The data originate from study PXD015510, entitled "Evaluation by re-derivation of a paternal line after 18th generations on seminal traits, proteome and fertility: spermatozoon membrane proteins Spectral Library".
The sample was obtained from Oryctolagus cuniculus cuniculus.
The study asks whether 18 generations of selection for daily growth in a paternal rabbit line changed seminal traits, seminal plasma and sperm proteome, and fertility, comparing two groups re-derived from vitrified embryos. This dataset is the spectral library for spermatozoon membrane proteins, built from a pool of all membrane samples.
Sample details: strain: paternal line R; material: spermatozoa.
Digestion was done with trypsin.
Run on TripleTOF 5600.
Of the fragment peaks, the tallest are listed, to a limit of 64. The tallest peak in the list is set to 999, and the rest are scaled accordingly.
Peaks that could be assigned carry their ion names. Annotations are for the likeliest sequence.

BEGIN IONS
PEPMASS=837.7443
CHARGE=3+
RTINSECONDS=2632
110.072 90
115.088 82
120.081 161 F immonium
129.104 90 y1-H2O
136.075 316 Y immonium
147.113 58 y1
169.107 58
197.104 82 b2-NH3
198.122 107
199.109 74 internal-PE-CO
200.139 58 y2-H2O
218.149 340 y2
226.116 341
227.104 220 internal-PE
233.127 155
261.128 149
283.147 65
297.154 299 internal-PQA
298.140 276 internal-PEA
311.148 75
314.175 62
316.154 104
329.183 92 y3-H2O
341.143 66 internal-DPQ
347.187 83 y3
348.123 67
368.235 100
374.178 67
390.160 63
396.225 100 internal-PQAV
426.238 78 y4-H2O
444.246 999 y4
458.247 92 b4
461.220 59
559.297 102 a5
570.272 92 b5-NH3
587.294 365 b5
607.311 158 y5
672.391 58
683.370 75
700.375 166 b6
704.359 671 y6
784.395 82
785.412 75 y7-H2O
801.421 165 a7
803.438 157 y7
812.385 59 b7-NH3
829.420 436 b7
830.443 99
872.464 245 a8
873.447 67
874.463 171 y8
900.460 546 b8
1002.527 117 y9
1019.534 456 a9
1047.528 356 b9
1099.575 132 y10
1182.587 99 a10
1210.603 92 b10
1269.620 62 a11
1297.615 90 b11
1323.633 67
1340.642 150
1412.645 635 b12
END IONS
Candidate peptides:
  RGPFELEAFYSDPQAVPYPEAK [firm]
Modified residues: none | Formula: C117H167N27O35 | Calculated monoisotopic mass: 2510.2118 Da | Share of listed intensity explained: 80% | Cleavages seen: 18 of 21 | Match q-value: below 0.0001 | Neutral mass: 2510.211 Da